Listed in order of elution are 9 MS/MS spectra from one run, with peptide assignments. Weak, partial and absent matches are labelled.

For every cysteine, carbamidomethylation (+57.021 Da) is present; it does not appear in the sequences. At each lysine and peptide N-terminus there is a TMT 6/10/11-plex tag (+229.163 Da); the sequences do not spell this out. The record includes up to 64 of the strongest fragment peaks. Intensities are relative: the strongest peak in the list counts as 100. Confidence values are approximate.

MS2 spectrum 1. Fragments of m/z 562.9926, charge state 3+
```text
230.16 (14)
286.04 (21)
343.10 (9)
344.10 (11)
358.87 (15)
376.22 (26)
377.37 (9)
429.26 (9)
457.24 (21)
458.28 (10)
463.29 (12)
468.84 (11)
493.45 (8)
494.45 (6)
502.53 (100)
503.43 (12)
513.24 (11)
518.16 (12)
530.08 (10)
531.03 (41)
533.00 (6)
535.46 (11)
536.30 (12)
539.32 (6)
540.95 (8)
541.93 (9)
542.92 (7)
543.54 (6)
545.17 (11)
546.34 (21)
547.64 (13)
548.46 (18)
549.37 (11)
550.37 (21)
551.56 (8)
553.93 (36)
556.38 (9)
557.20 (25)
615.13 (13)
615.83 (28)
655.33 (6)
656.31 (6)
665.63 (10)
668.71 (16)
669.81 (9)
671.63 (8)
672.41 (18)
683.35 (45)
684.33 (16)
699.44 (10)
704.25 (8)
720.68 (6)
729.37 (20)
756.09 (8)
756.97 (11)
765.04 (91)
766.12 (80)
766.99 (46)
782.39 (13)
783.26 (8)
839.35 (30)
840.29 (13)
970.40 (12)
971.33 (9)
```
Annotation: 344.10 b1, 358.87 y4(2+), 376.22 y1, 377.37 y1+i, 429.26 a2, 457.24 b2, 463.29 y2, 502.53 y7(2+), 536.30 b3-H2O, 615.83 y9(2+), 655.33 a4, 683.35 b4, 684.33 b4+i, 699.44 y4-NH3, 970.40 b7, 971.33 b7+i
Match: NLPEGTERPSK isolated at M+1
ID confidence: 98%
Other possibilities: n/a
Modifications: only the fixed ones
Calculated monoisotopic mass: 1684.9514 Da
Organism: Mus musculus

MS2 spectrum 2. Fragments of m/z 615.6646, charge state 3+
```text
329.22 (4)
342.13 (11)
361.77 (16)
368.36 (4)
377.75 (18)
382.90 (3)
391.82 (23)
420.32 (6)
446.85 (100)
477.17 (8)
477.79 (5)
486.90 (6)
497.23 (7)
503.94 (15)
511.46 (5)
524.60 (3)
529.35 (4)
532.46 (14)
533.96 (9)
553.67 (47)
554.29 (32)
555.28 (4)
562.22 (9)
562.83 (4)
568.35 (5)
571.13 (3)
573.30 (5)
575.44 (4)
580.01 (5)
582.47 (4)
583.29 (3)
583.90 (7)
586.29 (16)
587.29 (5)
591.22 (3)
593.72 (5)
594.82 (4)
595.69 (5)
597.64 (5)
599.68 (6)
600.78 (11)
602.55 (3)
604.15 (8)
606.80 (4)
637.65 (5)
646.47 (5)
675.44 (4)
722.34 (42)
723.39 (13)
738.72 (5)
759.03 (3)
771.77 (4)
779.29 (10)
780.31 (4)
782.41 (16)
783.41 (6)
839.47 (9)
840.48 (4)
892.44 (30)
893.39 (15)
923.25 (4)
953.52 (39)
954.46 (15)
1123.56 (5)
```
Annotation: 329.22 y3, 342.13 b5(2+), 361.77 y8(2+), 391.82 b6(2+), 446.85 y10(2+), 497.23 y5, 503.94 y11(2+), 529.35 b3, 532.46 y12(2+), 533.96 b9(2+), 554.29 y6, 555.28 y6+i, 562.22 b10(2+), 568.35 b4-H2O, 586.29 b4, 587.29 b4+i, 646.47 b12(2+), 722.34 y8, 759.03 b15(2+), 779.29 y9, 780.31 y9+i, 782.41 b6, 783.41 b6+i, 839.47 b7, 840.48 b7+i, 892.44 y10, 893.39 y10+i, 953.52 b8, 954.46 b8+i, 1123.56 b10
Match: GELGPVGNP(+15.99)GPAGPAGPR
ID confidence: 90%
Other possibilities: n/a
Modifications: oxidation on P9
Calculated monoisotopic mass: 1843.9744 Da
Organism: Mus musculus

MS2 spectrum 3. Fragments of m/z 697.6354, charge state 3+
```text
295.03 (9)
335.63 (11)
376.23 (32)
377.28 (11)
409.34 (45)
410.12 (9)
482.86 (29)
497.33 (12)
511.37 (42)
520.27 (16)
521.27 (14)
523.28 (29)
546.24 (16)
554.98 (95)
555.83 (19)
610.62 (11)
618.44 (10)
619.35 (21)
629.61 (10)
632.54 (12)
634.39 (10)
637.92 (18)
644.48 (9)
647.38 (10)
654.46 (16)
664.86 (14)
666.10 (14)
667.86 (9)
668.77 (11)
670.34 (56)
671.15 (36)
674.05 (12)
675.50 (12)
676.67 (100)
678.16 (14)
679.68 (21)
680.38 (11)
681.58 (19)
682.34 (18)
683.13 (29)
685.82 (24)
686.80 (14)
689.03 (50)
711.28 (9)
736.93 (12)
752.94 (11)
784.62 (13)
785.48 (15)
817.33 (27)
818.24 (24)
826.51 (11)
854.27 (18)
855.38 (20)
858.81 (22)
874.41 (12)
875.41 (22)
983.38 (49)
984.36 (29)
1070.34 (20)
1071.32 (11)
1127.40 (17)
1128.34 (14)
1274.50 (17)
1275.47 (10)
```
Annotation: 335.63 y3(2+), 376.23 y1, 377.28 y1+i, 409.34 y4(2+), 482.86 y5(2+), 511.37 y6(2+), 554.98 y7(2+), 619.35 y8(2+), 637.92 b9(2+), 670.34 y3, 711.28 b10(2+), 817.33 y4, 854.27 b5, 858.81 b12(2+), 983.38 b6, 984.36 b6+i, 1070.34 b7, 1071.32 b7+i, 1127.40 b8, 1128.34 b8+i, 1274.50 b9, 1275.47 b9+i
Match: CDEGYESGFM(+15.99)MM(+31.99)K
ID confidence: 50%
Other possibilities: CDEGYESGFM(+15.99)M(+31.99)MK - 20%; CDEGYESGFMM(+31.99)M(+15.99)K - 15%
Too few site-determining ions to place the modification firmly.
Organism: Mus musculus

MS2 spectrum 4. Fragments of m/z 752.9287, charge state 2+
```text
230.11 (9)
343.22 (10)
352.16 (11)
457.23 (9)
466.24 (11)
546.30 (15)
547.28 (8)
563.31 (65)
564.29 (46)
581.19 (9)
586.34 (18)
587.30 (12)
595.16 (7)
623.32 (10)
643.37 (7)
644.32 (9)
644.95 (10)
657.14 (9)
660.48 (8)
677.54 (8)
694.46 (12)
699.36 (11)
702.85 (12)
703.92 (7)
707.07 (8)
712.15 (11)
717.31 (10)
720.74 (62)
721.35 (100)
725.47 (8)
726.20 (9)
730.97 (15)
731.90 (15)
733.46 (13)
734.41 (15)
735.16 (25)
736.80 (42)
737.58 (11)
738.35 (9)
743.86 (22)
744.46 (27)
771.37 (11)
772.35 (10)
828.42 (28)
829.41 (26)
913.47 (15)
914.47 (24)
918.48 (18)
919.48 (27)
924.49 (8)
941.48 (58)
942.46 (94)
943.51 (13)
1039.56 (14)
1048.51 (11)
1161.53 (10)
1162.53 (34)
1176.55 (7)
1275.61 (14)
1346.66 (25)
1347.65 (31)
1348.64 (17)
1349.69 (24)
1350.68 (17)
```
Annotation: 343.22 b1, 352.16 y3-NH3, 457.23 b2, 466.24 y4, 546.30 y5-NH3, 563.31 y5, 581.19 y11(2+), 586.34 b3, 643.37 b4, 733.46 y7, 771.37 b5, 828.42 b6, 913.47 a7, 918.48 y9, 924.49 b7-NH3, 941.48 b7, 1161.53 y11
Match: LNEGQGLPPPPR isolated at M+1
ID confidence: 98%
Other possibilities: n/a
Modifications: only the fixed ones
Calculated monoisotopic mass: 1502.8408 Da
Organism: Mus musculus

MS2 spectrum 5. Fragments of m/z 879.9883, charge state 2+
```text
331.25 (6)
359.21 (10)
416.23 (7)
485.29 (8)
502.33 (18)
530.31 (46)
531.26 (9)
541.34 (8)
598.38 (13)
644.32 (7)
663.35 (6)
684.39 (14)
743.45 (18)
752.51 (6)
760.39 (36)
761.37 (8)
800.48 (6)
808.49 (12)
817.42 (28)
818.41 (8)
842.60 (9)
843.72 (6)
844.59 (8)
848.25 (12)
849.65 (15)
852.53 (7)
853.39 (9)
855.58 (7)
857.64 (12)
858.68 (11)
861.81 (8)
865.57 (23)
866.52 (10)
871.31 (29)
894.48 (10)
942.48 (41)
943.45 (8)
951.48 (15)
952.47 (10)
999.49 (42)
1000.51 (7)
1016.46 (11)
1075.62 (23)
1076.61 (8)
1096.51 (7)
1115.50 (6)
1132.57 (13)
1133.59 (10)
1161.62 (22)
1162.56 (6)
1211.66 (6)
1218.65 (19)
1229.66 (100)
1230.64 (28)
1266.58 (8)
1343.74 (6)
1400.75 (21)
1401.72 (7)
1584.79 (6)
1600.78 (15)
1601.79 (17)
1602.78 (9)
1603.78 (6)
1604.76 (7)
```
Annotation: 359.21 b1, 416.23 b2, 502.33 a3, 530.31 b3, 531.26 b3+i, 541.34 y5, 598.38 y6, 684.39 b5, 808.49 y8, 865.57 y9, 871.31 precursor-H2O(2+), 894.48 b7, 951.48 b8, 952.47 b8+i, 1075.62 y11, 1076.61 y11+i, 1132.57 y12, 1133.59 y12+i, 1161.62 b10, 1162.56 b10+i, 1211.66 y13-H2O, 1218.65 b11, 1229.66 y13, 1230.64 y13+i, 1343.74 y14, 1400.75 y15, 1401.72 y15+i, 1584.79 b15
Match: EGNPGPLGPIGPP(+15.99)GVR
ID confidence: 70%
Other possibilities: n/a

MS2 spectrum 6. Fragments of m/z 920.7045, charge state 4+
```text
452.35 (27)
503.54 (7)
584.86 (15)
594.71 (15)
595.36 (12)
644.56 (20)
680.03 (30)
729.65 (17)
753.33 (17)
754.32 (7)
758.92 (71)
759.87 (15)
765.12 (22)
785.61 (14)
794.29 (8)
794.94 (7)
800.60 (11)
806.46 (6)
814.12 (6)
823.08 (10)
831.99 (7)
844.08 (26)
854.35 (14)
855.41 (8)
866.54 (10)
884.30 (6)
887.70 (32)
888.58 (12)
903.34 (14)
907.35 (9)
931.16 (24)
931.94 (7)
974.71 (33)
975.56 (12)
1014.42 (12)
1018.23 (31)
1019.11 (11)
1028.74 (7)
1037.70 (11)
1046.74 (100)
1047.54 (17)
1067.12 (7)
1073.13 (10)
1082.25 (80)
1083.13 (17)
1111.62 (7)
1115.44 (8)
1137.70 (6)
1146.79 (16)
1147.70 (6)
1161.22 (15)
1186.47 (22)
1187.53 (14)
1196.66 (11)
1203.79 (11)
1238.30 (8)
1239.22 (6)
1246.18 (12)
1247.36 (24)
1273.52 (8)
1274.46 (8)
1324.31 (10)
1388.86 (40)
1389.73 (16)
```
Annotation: 452.35 y6(2+), 680.03 y10(2+), 729.65 y11(2+), 753.33 b5, 754.32 b5+i, 758.92 b12(2+) or y21-H2O(3+), 765.12 y12(2+) or y21(3+), 800.60 y13(2+), 806.46 y5, 831.99 y23(3+), 844.08 y14(2+), 854.35 b6, 855.41 b6+i, 887.70 y15(2+), 903.34 y6, 931.16 y16(2+), 974.71 y17(2+), 1014.42 b7, 1018.23 y18(2+), 1037.70 y19-H2O(2+), 1046.74 y19(2+), 1067.12 b20-H2O(2+), 1082.25 y20(2+), 1111.62 b21(2+), 1115.44 b8, 1137.70 y21-H2O(2+), 1146.79 y21(2+), 1161.22 b22(2+), 1186.47 b9, 1187.53 b9+i, 1196.66 b23(2+), 1203.79 y22(2+), 1238.30 y23-H2O(2+), 1246.18 b24(2+), 1247.36 y23(2+), 1273.52 b10, 1274.46 b10+i, 1324.31 b25(2+) or y25-H2O(2+), 1388.86 b26(2+)
Match: DSGTYTCTASNEAGSSSSSAAVAVREPPSFVK isolated at M+1
ID confidence: 99%
Other possibilities: n/a
Modifications: only the fixed ones
Calculated monoisotopic mass: 3677.7885 Da
Organism: Mus musculus

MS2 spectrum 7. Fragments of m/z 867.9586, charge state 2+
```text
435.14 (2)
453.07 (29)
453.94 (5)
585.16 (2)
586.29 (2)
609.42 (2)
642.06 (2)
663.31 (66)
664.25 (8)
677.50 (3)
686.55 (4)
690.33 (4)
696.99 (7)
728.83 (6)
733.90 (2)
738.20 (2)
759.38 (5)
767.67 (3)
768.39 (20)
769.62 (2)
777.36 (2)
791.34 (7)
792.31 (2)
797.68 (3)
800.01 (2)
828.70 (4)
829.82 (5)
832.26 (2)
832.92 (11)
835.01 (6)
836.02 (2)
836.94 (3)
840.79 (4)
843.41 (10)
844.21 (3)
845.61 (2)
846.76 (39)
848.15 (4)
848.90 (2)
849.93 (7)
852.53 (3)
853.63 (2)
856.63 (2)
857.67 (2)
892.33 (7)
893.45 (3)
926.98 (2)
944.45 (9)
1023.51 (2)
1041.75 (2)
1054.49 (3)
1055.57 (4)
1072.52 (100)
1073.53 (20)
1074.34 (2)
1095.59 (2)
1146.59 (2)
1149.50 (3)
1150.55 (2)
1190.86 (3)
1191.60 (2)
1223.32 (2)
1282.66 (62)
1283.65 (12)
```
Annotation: 435.14 y4-H2O, 453.07 y4, 453.94 y4+i, 586.29 b4, 663.31 y6, 664.25 y6+i, 791.34 y7, 792.31 y7+i, 843.41 b7, 892.33 y8, 893.45 y8+i, 944.45 b8, 1054.49 b9-H2O, 1055.57 b9-NH3, 1072.52 b9, 1073.53 b9+i, 1149.50 y11, 1150.55 y11+i, 1282.66 b11, 1283.65 b11+i
Match: GEAVGSITQPLPSSY
ID confidence: 90%
Other possibilities: n/a
Modifications: only the fixed ones
Calculated monoisotopic mass: 1733.9039 Da
Organism: Mus musculus

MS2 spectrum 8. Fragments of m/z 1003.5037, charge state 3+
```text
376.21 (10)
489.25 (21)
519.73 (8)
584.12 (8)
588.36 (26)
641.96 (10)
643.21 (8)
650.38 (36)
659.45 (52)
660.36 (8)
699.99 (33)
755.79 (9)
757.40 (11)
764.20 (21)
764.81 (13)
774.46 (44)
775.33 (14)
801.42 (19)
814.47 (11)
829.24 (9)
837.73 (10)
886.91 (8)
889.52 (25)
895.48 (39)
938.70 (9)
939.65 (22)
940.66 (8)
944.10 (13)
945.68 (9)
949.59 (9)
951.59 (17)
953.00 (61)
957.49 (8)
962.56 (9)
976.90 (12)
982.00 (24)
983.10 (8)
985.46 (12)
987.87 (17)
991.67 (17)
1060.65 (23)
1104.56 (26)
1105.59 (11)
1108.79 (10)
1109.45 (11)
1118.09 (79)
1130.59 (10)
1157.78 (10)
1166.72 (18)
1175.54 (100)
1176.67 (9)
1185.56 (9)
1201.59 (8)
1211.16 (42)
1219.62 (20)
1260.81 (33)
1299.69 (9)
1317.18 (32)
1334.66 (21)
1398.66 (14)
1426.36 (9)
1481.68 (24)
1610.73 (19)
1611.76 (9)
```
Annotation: 376.21 y1, 489.25 y2, 519.73 b8(2+), 588.36 y3, 650.38 b10(2+), 659.45 y4, 660.36 y4+i, 699.99 b11(2+), 757.40 b5, 764.81 b12(2+), 774.46 y5, 775.33 y5+i, 814.47 b6, 886.91 b14-NH3(2+) or b14-H2O(2+), 889.52 y6, 895.48 b14(2+), 944.10 b15-H2O(2+), 951.59 b7, 953.00 b15(2+), 976.90 y15-H2O(2+), 1060.65 b17(2+), 1104.56 y8, 1105.59 y8+i, 1118.09 b18(2+), 1166.72 b19-H2O(2+), 1175.54 b19(2+), 1185.56 b9, 1201.59 y9-H2O, 1211.16 b20(2+), 1219.62 y9, 1260.81 b21(2+), 1299.69 b10, 1317.18 b22(2+), 1334.66 y10, 1398.66 b11, 1481.68 y11, 1610.73 y12, 1611.76 y12+i
Match: SIVNNGHSFNVEFDDSQDN(+0.98)AVLK
ID confidence: 99%
Other possibilities: n/a
Modifications: deamidation on N19
Calculated monoisotopic mass: 3007.4929 Da

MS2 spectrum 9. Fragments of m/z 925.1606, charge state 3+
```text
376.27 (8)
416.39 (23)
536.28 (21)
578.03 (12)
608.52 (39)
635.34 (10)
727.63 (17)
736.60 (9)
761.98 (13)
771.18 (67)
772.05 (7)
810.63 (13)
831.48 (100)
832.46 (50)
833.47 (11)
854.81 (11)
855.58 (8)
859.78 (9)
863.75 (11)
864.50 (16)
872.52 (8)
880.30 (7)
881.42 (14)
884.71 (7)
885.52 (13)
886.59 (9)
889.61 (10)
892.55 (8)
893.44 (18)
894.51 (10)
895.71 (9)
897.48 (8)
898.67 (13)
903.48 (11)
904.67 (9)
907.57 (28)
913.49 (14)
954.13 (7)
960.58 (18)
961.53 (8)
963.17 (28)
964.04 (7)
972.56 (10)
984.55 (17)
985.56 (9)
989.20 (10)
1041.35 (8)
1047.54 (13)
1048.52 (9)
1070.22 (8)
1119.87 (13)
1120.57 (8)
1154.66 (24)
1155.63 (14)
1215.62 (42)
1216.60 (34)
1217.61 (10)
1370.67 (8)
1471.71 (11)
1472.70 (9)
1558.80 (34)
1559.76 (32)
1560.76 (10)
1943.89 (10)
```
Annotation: 376.27 y1, 416.39 y5(2+), 536.28 y2, 578.03 b9(2+), 608.52 y9(2+), 635.34 y3, 727.63 b12-H2O(2+), 736.60 b12(2+), 771.18 b13-H2O(2+), 810.63 y13(2+), 831.48 y5, 832.46 y5+i, 863.75 b15(2+), 885.52 b6, 886.59 b6+i, 898.67 b16-H2O(2+), 907.57 b16(2+), 960.58 y6, 961.53 y6+i, 963.17 b17-H2O(2+), 984.55 b7, 985.56 b7+i, 1047.54 y7, 1048.52 y7+i, 1070.22 b19(2+), 1119.87 b20(2+), 1154.66 b9, 1155.63 b9+i, 1215.62 y9, 1216.60 y9+i, 1370.67 b11, 1471.71 b12, 1472.70 b12+i, 1558.80 b13, 1559.76 b13+i
Match: IIAQN(+0.98)DVGLSETSPASEPVVCK
ID confidence: 80%
Other possibilities: IIAQ(+0.98)NDVGLSETSPASEPVVCK - 15%
Too few site-determining ions to place the modification firmly.
Organism: Mus musculus

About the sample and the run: The sample comes from Mus musculus. The study tests whether alternative complement pathway factor B (Cfb) is needed for sub-RPE deposit formation in Efemp1 R345W knock-in mice, a model with features of age-related macular degeneration. Eye proteomes from aged mice of different genotypes were compared by TMT11 multiplexed quantitative proteomics. All runs are fractions of one pooled labelled sample. The peptides result from digestion with trypsin. The measurements used Orbitrap Fusion Lumos as the mass spectrometer and CID for fragmentation. The fragment scans are low resolution (about ±0.5 m/z).